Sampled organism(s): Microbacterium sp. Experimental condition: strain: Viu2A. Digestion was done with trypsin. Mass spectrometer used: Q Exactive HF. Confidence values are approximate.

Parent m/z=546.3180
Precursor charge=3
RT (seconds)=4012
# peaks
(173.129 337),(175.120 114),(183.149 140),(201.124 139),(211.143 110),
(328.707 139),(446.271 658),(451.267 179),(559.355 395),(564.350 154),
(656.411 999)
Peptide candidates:
- AGLELPLGTEPLTIGR (confidence 0.90)
Precursor error: +7.7 ppm
Bond coverage: 4 of 15
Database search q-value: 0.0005
Residues the ladder does not order: A1-E10, T13-G15
Assignments: y_6 (656.411), y_4 (446.271), y_5 (559.355), int. LP-28 (183.149), y_6(2+) (328.707), y_1 (175.120), int. LP (211.143)